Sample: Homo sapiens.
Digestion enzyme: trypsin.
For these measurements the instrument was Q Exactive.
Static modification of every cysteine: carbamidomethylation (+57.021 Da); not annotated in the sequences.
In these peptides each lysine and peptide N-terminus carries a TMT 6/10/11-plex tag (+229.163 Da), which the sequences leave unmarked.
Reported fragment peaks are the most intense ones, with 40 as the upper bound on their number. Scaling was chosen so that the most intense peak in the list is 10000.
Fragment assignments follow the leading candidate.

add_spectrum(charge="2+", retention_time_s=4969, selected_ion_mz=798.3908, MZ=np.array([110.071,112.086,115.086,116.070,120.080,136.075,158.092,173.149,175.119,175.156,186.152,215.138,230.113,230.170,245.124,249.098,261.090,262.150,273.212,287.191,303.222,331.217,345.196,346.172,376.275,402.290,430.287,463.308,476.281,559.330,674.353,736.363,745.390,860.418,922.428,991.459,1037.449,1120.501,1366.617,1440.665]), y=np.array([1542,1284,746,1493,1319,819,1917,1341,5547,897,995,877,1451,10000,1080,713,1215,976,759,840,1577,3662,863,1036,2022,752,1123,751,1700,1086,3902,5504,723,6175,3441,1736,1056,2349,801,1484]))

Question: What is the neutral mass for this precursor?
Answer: The neutral mass is 1594.767 Da, from (m/z − 1.00728) × 2.

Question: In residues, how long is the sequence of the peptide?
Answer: Length: 12 residues.

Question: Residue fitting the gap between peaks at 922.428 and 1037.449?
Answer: The difference is 115.021, which corresponds to aspartate (D), residue mass 115.027.

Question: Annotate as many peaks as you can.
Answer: 112.086 is Imm-R-NH3, 158.092 is y1-NH3+, 175.119 is y1+, 215.138 is internal LT, 230.170 is cleaved tag, 245.124 is y2-NH3+, 261.090 is internal ME, 262.150 is y2+, 303.222 is a1+, 331.217 is b1+, 346.172 is y3-NH3+, 402.290 is a2+, 430.287 is b2+, 476.281 is y4+, 559.330 is b3+, 674.353 is b4+, 736.363 is y6+, 745.390 is b5+, 860.418 is b6+, 922.428 is y8+, 991.459 is b7+, 1037.449 is y9+, 1120.501 is b8+

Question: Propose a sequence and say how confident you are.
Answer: {"TVEDADMELTSR": "99%"}

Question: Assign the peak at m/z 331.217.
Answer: At m/z 331.217: b1+, corresponding to the first residue (T), charge 1+.

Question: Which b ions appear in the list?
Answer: b1, b2, b3, b4, b5, b6, b7 and b8.

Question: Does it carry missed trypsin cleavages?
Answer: Count: 0.

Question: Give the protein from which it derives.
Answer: Anaphase-promoting complex subunit 5 (ANAPC5, Q9UJX4), residues 169 to 180.